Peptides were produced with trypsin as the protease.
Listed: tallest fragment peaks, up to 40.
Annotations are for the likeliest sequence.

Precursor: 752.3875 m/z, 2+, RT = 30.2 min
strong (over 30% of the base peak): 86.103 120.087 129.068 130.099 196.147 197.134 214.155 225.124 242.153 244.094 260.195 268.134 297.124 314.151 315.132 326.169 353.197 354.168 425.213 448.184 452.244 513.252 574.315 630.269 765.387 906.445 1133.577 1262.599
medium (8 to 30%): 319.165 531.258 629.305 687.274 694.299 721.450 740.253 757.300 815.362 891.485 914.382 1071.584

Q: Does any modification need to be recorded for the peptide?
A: No.

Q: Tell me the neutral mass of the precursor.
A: Computed: 1502.760 Da. Method: (m/z − 1.00728) × 2.

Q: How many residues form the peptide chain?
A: 13 residues in total.

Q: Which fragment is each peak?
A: y2 260.195, y5 574.315, y7++ 425.213, y8 906.445, y10 1133.577, y11 1262.599, b2 242.153, b2-NH3 225.124, b3-NH3 354.168, b4-H2O 452.244, b7-H2O 765.387, a2 214.155

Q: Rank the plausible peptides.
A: QIEVQGQFNEALK
Conf.: near certain
Other contenders: n/a

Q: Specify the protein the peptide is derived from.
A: Membrane protein (AA977_01230, A0A1A9HD19, Helicobacter pylori), residues 316 to 328; it is shared, with other genes numbering 15.

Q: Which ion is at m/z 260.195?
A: m/z 260.195 is identified as y2, representing the last 2 residues (LK), charge 1+.

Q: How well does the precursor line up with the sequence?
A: The deviation from the calculated m/z of 752.3937 is -8.3 ppm.